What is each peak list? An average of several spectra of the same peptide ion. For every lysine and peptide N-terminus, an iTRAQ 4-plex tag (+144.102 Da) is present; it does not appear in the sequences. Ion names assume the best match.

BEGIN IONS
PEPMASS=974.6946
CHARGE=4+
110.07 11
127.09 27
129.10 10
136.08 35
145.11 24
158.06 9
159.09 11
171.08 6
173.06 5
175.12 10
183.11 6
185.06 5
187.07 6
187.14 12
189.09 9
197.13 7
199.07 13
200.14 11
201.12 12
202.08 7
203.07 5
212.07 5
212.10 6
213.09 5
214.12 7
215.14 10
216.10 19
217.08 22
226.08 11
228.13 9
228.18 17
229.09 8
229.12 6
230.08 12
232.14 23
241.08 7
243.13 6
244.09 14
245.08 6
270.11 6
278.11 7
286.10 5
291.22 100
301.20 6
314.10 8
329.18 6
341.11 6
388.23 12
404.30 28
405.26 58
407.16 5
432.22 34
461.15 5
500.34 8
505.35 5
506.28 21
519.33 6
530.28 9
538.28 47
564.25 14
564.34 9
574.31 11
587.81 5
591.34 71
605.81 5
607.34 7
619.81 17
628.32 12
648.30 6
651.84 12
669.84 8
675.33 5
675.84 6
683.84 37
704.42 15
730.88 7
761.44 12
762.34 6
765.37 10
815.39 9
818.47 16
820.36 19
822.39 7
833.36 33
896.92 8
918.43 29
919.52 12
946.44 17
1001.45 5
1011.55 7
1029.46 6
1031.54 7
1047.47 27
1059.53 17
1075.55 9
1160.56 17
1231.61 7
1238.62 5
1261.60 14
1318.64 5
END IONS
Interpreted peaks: 291.22 y1 +K; 405.26 y2 +N; 591.34 y3 +W; 704.42 y4 +I; 818.47 y5 +N; 919.52 y6 +T; 574.31 y8(2+) +DL; 564.34 b2 +M(+15.99)K; 1075.55 b7; 538.28 b7(2+); 1238.62 b8 +Y; 619.81 b8(2+); 683.84 b9(2+) +Q; 765.37 b10(2+) +Y; 822.39 b11(2+) +N; 1001.45 b14(2+) +END; 500.34 b2-CH4SO; 1011.55 b7-CH4SO; 675.33 b9-NH3(2+); 329.18 int(LTN); 407.16 int(DYQ); 461.15 int(DSEE); 136.08 Imm-Y; 159.09 Imm-W; 145.11 cleaved tag; 675.84 b9-NH3(2+) 13C
Hits: {"M(+15.99)KPNANDYQYNENDADTDSEEDLTNIWNK": "almost certain"}
Modifications: oxidation on M1; Chemical formula: C156[13C]9H247N42[15N]3O62S; Theoretical neutral mass: 3894.7492 Da; Backbone bonds with an ion: 14 of 28; Order not shown by the fragments: M1-K2, P3-D7, E12-D14, A15-E21, D22-L23

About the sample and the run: The sample under study is from Plasmodium falciparum. The experiment used HCD for fragmentation.